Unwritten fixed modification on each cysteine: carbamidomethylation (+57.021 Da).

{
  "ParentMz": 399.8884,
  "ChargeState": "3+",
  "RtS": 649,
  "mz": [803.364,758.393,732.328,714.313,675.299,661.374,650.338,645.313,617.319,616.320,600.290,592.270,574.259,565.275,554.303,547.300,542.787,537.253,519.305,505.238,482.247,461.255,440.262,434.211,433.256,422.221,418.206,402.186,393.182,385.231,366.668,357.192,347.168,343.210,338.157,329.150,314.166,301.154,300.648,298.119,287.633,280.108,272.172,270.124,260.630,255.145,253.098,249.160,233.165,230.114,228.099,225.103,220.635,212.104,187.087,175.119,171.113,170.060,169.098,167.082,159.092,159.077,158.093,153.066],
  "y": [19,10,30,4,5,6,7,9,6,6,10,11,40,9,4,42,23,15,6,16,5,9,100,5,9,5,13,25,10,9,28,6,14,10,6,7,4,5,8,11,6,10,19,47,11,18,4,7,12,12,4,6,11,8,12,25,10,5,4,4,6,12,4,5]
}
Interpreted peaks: y1-NH3 = 158.093; y1 = 175.119; y4++ = 220.635; a2 = 249.160; y2-NH3 = 255.145; y2 = 272.172; b5-NH3++ = 314.166; y3 = 343.210; b3 = 433.256; y4 = 440.262; y8++ = 461.255; int. RNPN = 482.247; a4 = 519.305; y9++ = 542.787; b4 = 547.300; y5 = 554.303; b6 = 758.393
Potential peptides: {"LYRNPNPAPR": 0.99}
Mods: none
Formula: C53H84N18O14
Calculated mass: 1196.6414 Da
Share of listed intensity explained: 37%
Bond coverage: 9 of 9
Order not fixed by the main ion series: none

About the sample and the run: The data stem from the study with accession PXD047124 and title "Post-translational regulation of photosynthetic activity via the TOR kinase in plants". This one is from Nicotiana benthamiana. Experimental condition: material: leaf; treatment: vehicle (DMSO). Protease used: trypsin. MS instrument: Q Exactive | fragmentation: HCD.